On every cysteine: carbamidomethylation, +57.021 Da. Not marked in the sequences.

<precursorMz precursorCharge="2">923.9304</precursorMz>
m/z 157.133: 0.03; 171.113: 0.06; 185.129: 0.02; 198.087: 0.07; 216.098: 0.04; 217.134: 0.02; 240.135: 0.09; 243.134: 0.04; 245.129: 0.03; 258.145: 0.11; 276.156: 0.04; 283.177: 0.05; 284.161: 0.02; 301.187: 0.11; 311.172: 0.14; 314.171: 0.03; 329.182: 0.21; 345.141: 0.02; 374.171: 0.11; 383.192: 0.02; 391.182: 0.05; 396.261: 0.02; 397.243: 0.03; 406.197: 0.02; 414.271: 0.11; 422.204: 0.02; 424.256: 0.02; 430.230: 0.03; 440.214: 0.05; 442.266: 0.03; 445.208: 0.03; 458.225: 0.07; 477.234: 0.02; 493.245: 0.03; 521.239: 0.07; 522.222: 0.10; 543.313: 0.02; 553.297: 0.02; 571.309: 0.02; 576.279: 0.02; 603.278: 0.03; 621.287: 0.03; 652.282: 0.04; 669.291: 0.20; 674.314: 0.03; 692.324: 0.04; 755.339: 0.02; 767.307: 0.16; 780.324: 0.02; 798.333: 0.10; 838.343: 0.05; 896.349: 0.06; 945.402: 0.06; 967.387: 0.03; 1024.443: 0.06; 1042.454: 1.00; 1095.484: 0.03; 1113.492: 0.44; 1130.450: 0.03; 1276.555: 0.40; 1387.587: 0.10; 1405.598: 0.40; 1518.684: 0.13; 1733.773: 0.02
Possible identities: {"IGSAIEYAPFEFMDEK": "99%"}
Molecular formula: C85H123N17O27S | Precursor mass error: -1.8 ppm | Explained intensity: 87% | Neutral mass: 1845.846 Da | Residues whose order the peaks leave open: E15-K16
Peaks accounted for: 276.156 = y2; 391.182 = y3; 522.222 = y4; 669.291 = y5; 798.333 = y6; 945.402 = y7; 1042.454 = y8; 1113.492 = y9; 1276.555 = y10; 1405.598 = y11; 1518.684 = y12; 1733.773 = y15; 171.113 = b2; 258.145 = b3; 329.182 = b4; 442.266 = b5; 571.309 = b6; 780.324 = y6-H2O; 1024.443 = y8-H2O; 1095.484 = y9-H2O; 1387.587 = y11-H2O; 240.135 = b3-H2O; 311.172 = b4-H2O; 424.256 = b5-H2O; 553.297 = b6-H2O; 301.187 = a4; 414.271 = a5; 543.313 = a6; 157.133 = internal-AI-CO; 185.129 = internal-AI; 198.087 = internal-GSA-H2O; 216.098 = internal-GSA; 217.134 = internal-PF-CO; 243.134 = internal-IE; 245.129 = internal-PF; 314.171 = internal-AIE; 374.171 = internal-PFE; 406.197 = internal-IEY; 445.208 = internal-APFE; 477.234 = internal-AIEY; 521.239 = internal-PFEF; 652.282 = internal-PFEFM; 767.307 = internal-PFEFMD

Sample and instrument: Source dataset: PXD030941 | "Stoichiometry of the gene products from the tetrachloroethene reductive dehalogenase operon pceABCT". Cell-free extracts and soluble and membrane fractions from cultures grown on H2 with tetrachloroethene were analysed by discovery shotgun proteomics. These runs guided peptide selection for a targeted, heavy-peptide quantification. The peptides result from digestion with trypsin. The data come from Orbitrap Exploris 480.